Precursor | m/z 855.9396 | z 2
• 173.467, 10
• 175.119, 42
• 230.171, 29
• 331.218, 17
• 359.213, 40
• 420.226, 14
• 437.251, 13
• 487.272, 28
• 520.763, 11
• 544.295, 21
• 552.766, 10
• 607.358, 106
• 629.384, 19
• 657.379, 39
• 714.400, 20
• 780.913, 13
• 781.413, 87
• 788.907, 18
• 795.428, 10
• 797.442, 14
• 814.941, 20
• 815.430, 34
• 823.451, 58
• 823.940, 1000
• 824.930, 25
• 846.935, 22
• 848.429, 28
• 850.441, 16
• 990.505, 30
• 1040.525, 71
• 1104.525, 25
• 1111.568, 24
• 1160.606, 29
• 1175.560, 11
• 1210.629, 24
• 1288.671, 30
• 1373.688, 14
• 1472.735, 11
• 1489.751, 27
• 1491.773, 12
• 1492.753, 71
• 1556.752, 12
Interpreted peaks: 175.119 -> y1; 437.251 -> y3; 607.358 -> y5; 850.441 -> y7; 359.213 -> b1; 487.272 -> b2; 544.295 -> b3; 657.379 -> b4; 714.400 -> b5; 1104.525 -> b8; 1175.560 -> b9; 420.226 -> y3-NH3; 990.505 -> y9-CH4SO; 1160.606 -> y11-CH4SO; 1288.671 -> y12-CH4SO; 797.442 -> b6-CH4SO; 1040.525 -> b8-CH4SO; 1210.629 -> b10-CH4SO; 1373.688 -> b11-CH4SO; 331.218 -> a1; 629.384 -> a4; 823.940 -> parent-CH4SO²⁺; 846.935 -> parent-H2O²⁺; 230.171 -> intact tag
Plausible peptides:
1) [TMT6plex]-EQGLGM[Oxidation]QDAVYVR - 0.99
Modifications: a TMT 6/10/11-plex tag on the N-terminus and oxidation on M6
Precursor mass error: +2.2 ppm
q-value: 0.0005
Precursor neutral mass: 1709.865 Da
Order taken from the database: Q7-D8, Y11-V12

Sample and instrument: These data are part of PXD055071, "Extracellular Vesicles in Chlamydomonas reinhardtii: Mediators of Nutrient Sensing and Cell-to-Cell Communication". Species: Chlamydomonas reinhardtii. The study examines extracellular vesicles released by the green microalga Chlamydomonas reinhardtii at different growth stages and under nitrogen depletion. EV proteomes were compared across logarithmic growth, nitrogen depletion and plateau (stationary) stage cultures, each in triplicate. The sample: material: extracellular vesicles from culture medium. The protein sample was treated with trypsin for digestion. Spectra were acquired by HCD fragmentation; the instrument was Orbitrap Fusion.